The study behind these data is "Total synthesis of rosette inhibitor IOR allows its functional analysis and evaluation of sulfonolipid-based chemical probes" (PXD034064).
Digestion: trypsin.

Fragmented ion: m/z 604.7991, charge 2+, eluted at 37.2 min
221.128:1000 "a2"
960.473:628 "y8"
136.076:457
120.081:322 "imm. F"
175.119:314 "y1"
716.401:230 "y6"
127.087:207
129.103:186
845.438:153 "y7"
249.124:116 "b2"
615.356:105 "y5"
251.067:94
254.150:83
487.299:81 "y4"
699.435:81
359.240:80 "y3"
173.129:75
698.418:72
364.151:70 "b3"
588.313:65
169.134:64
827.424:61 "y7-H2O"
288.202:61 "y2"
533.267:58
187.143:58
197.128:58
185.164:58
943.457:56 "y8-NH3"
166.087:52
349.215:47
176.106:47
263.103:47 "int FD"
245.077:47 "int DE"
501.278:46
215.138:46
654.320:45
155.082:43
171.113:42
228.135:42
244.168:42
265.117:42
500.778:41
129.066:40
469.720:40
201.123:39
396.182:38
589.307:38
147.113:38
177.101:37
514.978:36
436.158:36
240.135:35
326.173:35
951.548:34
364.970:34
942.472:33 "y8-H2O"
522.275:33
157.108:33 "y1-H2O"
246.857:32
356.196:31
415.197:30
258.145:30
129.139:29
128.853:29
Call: TFDETQQAIR, probability 0.99
Modifications: none
Theoretical neutral mass: 1207.5833 Da
Error: +0.3 ppm
Intensity explained: 55%
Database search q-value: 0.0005
Source protein: Uncharacterized protein (GCM10007049_07570, A0A918UKZ3)
Protein positions: 189-198
Organism: Echinicola pacifica
Neutral mass: 1207.584 Da
Residues whose order the peaks leave open: T1-F2